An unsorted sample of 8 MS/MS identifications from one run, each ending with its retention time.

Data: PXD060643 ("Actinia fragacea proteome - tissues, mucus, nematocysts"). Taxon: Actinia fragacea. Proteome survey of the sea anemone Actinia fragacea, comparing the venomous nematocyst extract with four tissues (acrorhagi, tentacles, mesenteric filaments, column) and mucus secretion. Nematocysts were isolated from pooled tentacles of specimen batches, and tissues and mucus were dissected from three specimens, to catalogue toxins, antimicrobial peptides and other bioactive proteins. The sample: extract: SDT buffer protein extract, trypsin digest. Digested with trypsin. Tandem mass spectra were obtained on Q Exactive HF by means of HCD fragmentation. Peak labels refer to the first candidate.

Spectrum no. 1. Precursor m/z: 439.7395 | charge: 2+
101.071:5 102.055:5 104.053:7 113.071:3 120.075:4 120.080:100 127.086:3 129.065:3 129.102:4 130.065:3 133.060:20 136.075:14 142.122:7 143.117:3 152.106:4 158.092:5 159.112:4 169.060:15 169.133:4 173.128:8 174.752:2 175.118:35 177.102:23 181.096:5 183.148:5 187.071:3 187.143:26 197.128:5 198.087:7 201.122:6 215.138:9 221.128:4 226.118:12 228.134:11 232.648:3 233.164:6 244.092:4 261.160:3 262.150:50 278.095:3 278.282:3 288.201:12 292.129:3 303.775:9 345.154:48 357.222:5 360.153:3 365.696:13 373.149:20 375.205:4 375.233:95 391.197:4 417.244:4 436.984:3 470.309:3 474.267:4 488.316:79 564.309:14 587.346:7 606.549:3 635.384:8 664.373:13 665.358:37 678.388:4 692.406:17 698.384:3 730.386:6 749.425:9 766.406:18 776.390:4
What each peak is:
a1 102.055
immonium F 120.080
y1-17 158.092
b2-18 169.060
internal LS-28 173.128
y1 175.118
b2 187.071
internal LS 201.122
internal FL-28 233.164
b3 244.092
internal FL 261.160
y2 262.150
y3-18 357.222
b4-18 373.149
y3 375.233
y4-18 470.309
y4 488.316
y5 635.384
y6 692.406
y7 749.425
Call: EGGFLLSR (secure, 99%)
Retention time: 37.8 min

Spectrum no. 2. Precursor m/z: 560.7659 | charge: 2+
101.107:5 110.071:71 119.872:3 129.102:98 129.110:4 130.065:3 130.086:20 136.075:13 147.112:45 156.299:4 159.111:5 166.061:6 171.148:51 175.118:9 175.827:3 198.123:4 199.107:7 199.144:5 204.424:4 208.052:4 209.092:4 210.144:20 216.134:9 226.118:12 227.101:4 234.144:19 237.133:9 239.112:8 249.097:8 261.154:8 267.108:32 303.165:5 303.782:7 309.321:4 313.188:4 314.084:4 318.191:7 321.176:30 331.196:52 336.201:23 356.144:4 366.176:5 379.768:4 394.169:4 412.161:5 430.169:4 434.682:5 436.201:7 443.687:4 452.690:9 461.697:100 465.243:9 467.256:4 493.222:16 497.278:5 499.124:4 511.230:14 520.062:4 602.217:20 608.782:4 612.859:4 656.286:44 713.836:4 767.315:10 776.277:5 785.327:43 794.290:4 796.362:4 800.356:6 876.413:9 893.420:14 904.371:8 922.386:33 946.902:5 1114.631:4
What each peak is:
immonium K 101.107
immonium H 110.071
y1-18 129.102
y1-17 130.086
immonium Y 136.075
y1 147.112
a2 171.148
b2 199.144
y2-18 216.134
y2 234.144
internal VH 237.133
internal HE-28 239.112
internal HE-18 249.097
internal HE 267.108
y3-18 303.165
b3-18 318.191
y3 321.176
b3 336.201
internal VHE 366.176
internal HEY-18 412.161
internal HEY 430.169
y4 436.201
y8-18^2+ 452.690
y8^2+ 461.697
b4 465.243
y5 493.222
y9^2+ 511.230
y6 656.286
y7-18 767.315
y7 785.327
b7 800.356
y8-18 904.371
y8 922.386
Call: VVHEYGDSSK (secure, 99%)
Retention time: 13.7 min

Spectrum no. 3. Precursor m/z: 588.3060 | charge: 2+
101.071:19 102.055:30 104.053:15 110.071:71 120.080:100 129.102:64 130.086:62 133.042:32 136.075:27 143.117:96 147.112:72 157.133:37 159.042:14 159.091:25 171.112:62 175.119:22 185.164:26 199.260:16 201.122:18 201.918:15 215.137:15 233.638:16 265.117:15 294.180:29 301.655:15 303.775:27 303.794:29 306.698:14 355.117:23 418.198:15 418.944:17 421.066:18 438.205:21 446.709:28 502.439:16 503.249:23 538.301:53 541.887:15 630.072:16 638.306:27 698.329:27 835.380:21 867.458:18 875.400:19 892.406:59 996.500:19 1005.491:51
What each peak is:
immonium H 110.071
immonium F 120.080
y1-18 129.102
y1-17 130.086
immonium C(cam) 133.042
a2 143.117
y1 147.112
b2 171.112
y2 294.180
internal GHC(cam) 355.117
y6^2+ 418.198
y7^2+ 446.709
y8^2+ 503.249
y4 538.301
b6 638.306
y5 698.329
y6 835.380
y7 892.406
y8 1005.491
Call: AVIGHC(cam)PFFK (secure, 99%)
Retention time: 34.1 min

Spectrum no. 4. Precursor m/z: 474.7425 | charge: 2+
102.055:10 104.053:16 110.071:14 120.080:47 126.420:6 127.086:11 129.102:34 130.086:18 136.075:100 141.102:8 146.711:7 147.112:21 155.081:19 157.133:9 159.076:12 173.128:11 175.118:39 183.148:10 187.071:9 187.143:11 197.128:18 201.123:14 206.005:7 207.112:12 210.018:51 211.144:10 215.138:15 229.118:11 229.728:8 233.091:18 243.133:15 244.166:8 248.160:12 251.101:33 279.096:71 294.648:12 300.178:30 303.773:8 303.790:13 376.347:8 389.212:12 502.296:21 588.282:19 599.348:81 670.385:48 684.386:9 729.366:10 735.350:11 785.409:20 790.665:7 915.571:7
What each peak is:
immonium Y 136.075
internal DA-28 159.076
y1 175.118
internal PI-28 183.148
internal DA 187.071
internal PI 211.144
a2 251.101
b2 279.096
y5^2+ 300.178
y3 389.212
y4 502.296
y5 599.348
y6 670.385
y7 785.409
Call: YDAPIVDR (secure, 99%)
Retention time: 27.3 min

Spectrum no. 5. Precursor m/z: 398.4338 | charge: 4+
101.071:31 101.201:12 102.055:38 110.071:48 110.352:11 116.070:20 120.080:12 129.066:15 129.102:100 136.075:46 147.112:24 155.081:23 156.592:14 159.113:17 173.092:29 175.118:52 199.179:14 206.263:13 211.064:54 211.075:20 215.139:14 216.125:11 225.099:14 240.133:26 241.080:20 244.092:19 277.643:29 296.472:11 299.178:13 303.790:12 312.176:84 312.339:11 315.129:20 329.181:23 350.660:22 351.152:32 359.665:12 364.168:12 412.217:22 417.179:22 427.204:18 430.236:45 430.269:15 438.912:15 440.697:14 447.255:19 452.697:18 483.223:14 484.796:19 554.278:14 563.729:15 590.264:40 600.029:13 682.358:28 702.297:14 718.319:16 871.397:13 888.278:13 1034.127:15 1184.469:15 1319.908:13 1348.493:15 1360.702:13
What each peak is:
immonium Q 101.071
immonium E 102.055
immonium H 110.071
immonium Y 136.075
y2^2+ 156.592
y1 175.118
b2-18 240.133
y2 312.176
internal ADQ 315.129
b3 329.181
y5-18^2+ 350.660
y5-17^2+ 351.152
y5^2+ 359.665
b4-18 412.217
y6^2+ 417.179
y3 427.204
y7^2+ 452.697
y4 590.264
y5 718.319
Call: KEATQEADQYDHR (secure, 99%)
Retention time: 9.2 min

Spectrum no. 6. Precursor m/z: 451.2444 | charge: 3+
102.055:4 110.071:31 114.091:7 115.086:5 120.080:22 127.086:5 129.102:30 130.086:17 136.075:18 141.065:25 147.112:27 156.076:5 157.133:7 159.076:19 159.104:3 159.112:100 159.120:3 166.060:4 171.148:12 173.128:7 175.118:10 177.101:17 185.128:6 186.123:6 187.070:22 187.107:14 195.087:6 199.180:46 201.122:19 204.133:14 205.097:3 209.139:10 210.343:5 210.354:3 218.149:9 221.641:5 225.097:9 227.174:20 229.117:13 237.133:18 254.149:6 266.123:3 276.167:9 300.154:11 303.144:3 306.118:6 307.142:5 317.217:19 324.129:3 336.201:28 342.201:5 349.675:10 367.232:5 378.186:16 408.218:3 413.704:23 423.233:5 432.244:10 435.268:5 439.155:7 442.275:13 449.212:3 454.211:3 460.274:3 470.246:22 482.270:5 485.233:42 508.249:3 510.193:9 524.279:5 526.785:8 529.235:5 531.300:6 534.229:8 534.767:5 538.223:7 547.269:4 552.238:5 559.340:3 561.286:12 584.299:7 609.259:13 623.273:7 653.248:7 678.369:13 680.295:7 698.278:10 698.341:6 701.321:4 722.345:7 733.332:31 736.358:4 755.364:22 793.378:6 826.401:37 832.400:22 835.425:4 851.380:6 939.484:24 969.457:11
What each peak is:
immonium E 102.055
immonium H 110.071
y1-18 129.102
y1-17 130.086
y1 147.112
a2 159.076
y3^2+ 159.112
b2 187.070
y2-17 201.122
y2 218.149
internal AGH 266.123
b3 300.154
internal GHE-18 306.118
y3 317.217
internal GHE 324.129
internal DII 342.201
y6^2+ 349.675
y7^2+ 378.186
y8^2+ 413.704
y4 432.244
internal GHED 439.155
y9^2+ 470.246
y10^2+ 526.785
y5 561.286
y6 698.341
y7 755.364
y8 826.401
y9 939.484
Call: ADIILAGHEDVAK (secure, 99%)
Retention time: 29.7 min

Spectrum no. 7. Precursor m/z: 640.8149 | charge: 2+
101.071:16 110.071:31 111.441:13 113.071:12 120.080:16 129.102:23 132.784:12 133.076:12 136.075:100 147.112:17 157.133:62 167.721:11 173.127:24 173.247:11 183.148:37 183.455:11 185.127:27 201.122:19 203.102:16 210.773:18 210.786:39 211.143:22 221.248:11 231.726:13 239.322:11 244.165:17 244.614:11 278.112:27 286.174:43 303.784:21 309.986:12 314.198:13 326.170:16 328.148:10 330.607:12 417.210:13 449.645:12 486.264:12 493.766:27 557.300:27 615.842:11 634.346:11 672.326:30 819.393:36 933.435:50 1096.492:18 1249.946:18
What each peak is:
immonium Q 101.071
immonium F 120.080
y1-18 129.102
immonium Y 136.075
y1 147.112
a2 157.133
b2 185.127
y2 244.165
y4 486.264
y5 557.300
y6 672.326
y7 819.393
y8 933.435
y9 1096.492
Call: ALYNFDAQNPK (secure, 99%)
Retention time: 36.3 min

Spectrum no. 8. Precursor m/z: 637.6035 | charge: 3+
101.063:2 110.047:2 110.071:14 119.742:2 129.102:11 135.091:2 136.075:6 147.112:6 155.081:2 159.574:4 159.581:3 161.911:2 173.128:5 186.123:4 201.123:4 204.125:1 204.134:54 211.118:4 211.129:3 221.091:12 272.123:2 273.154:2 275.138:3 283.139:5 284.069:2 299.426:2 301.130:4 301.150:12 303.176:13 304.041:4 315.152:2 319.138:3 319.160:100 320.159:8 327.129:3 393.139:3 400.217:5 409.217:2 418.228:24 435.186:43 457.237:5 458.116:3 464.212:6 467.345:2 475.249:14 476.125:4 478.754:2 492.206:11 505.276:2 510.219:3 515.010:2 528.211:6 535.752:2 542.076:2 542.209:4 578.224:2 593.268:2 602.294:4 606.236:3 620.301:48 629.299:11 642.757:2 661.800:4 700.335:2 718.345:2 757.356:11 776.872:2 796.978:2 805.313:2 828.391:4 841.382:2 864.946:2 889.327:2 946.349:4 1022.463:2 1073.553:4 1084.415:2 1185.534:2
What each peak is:
immonium H 110.071
immonium Y 136.075
y2 303.176
b2 304.041
y5^2+ 315.152
b4-18 458.116
b4 476.125
b9^2+ 542.209
y11^2+ 593.268
b11^2+ 606.236
y5 629.299
y12^2+ 661.800
y6 700.335
y13^2+ 718.345
y7 757.356
y8 828.391
b7 889.327
b8 946.349
y10 1022.463
y11 1185.534
Call: C(pyrocam)C(cam)ATLHYGHAGAPNDQR (probable, 90%)
Retention time: 25.7 min